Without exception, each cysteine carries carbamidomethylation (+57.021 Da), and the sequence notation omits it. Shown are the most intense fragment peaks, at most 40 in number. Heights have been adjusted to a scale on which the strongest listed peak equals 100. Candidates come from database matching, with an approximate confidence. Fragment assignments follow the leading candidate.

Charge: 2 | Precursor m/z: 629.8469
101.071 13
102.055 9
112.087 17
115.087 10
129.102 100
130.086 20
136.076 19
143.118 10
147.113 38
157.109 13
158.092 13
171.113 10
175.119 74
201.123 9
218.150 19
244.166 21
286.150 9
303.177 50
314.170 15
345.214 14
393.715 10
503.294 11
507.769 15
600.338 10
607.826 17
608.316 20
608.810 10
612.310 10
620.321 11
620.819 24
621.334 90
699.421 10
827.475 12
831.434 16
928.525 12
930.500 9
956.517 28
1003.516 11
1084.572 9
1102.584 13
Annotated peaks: 175.119 y1 +R | 303.177 y2 +Q | 1003.516 y9 | 1102.584 y10 +V | 699.421 b7 | 827.475 b8 +Q | 956.517 b9 +E | 1084.572 b10 +Q | 157.109 y1-H2O | 158.092 y1-NH3 | 286.150 y2-NH3 | 928.525 a9 | 621.334 prec-NH3++ | 101.071 immonium Q | 102.055 immonium E | 112.087 immonium R-NH3
Top candidate: RVTGVSVQEQR
Certainty: 99%
Mods: none
Formula: C51H91N19O18
Monoisotopic mass: 1257.6789 Da
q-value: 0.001
Observed mass: 1257.679 Da
Order taken from the database: T3-V7

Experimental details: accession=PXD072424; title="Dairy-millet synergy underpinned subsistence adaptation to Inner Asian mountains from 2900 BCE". Recorded for this sample: organism: Homo sapiens; material: dental calculus; extract: EDTA demineralization, FASP tryptic digest. Proteins were digested with trypsin. Instrument | Q Exactive HF.